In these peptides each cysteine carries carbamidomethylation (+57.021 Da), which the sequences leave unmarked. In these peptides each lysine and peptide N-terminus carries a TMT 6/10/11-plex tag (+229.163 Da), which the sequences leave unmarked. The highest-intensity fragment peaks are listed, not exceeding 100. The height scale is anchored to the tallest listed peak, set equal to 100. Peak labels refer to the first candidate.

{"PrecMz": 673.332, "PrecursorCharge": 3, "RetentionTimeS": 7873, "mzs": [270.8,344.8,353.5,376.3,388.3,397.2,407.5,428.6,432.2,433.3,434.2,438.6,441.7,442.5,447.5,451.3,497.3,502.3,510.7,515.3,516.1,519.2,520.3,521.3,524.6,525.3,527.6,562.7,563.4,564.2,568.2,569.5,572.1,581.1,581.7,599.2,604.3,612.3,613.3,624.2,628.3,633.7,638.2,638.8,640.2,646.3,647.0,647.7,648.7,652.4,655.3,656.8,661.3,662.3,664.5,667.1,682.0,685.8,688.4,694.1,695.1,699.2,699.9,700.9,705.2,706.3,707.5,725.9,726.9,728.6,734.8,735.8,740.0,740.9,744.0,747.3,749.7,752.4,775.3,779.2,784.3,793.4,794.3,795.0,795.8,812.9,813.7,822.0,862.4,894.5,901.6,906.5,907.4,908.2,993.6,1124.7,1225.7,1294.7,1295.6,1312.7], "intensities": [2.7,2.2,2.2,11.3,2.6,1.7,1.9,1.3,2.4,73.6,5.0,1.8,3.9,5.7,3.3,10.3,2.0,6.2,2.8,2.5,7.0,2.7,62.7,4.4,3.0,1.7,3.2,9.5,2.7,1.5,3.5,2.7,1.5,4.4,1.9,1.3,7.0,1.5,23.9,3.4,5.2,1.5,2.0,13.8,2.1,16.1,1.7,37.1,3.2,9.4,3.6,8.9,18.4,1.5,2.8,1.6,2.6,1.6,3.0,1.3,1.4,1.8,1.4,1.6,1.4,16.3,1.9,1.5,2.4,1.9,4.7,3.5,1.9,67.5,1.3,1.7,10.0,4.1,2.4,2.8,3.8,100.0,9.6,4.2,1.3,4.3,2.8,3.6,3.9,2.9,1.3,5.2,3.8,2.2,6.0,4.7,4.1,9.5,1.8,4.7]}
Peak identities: 376.3: y1, 433.3: y2, 434.2: y2 13C, 497.3: b7++, 502.3: y3-H2O, 520.3: y3, 521.3: y3 13C, 562.7: b8++, 613.3: b9++, 647.7: b10-H2O++, 656.8: b10++, 688.4: y4-H2O, 706.3: y4, 740.9: b11-H2O++, 749.7: b11++, 793.4: y5, 794.3: y5 13C, 822.0: b13++, 862.4: b6, 894.5: y6, 1225.7: b9
Best match: VASMEDMMTSWSGK - 99%
PTMs: only the fixed ones
Elemental formula: C80[13C]8H142N18[15N]2O27S3
Theoretical neutral mass: 2016.9725 Da
Explained intensity: 63%
Bonds covered: 8 of 13
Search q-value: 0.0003
Protein: protein disulfide-isomerase (PAPYR_5846, A0ABQ8UI21)
Species: Paratrimastix pyriformis
Measured neutral mass: 2016.974 Da

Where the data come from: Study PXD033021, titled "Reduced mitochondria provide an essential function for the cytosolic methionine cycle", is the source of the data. Source species: Paratrimastix pyriformis. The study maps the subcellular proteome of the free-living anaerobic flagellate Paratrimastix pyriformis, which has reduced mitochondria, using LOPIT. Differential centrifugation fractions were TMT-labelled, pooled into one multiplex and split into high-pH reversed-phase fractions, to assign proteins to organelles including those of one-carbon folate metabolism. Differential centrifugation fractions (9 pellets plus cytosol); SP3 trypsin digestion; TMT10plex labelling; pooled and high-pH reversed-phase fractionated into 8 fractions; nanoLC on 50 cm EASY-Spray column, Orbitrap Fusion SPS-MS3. Sample conditions: material: cells; tmt channels: differential centrifugation subcellular fractions (LOPIT). The proteins underwent trypsin digestion. Measured on Orbitrap Fusion (CID). MS2 resolution: low (0.5 m/z tolerance).